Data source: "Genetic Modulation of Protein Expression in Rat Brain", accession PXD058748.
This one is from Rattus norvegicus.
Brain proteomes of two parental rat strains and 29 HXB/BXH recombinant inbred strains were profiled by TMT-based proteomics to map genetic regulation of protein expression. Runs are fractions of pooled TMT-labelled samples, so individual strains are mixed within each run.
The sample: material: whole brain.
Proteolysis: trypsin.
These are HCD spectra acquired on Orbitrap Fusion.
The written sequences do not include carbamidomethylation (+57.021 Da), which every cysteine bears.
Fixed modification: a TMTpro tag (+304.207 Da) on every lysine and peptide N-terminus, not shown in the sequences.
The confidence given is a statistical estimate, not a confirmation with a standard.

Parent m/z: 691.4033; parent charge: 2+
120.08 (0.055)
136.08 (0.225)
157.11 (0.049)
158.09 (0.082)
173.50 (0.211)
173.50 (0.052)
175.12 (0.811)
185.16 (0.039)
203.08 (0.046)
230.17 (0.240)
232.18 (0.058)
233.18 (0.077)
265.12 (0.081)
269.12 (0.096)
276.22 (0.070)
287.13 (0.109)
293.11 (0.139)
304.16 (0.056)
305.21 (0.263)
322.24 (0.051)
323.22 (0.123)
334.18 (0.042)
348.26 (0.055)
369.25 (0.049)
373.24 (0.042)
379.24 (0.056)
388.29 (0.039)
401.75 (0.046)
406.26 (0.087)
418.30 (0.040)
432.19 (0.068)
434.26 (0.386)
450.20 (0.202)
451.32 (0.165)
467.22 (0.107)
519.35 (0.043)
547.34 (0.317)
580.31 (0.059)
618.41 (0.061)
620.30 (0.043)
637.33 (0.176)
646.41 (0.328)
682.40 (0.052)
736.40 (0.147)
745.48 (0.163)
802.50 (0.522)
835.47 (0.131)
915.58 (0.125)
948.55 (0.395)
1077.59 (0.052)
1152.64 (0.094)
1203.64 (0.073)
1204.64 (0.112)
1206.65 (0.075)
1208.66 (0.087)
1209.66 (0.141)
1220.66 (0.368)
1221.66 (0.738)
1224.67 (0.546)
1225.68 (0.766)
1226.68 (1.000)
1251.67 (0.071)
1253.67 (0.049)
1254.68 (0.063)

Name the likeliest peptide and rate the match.
ELVVGIYER
Estimated confidence: 99%

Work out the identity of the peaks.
[(136.08, "Y immonium"), (157.11, "y1-H2O"), (158.09, "y1-NH3"), (175.12, "y1"), (265.12, "int YE-CO"), (287.13, "y2-NH3"), (293.11, "int YE"), (304.16, "y2"), (305.21, "cleaved tag"), (334.18, "int GIY"), (369.25, "int LVVG"), (406.26, "a1"), (434.26, "b1"), (450.20, "y3-NH3"), (467.22, "y3"), (519.35, "a2"), (547.34, "b2"), (580.31, "y4"), (618.41, "a3"), (620.30, "y5-NH3"), (637.33, "y5"), (646.41, "b3"), (682.40, "p-H2O^2"), (736.40, "y6"), (745.48, "b4"), (802.50, "b5"), (835.47, "y7"), (915.58, "b6"), (948.55, "y8")]

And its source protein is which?
IQ motif and SEC7 domain-containing protein 3 (Iqsec3, Q76M68), residues 827 to 835.

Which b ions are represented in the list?
b1, b2, b3, b4, b5 and b6.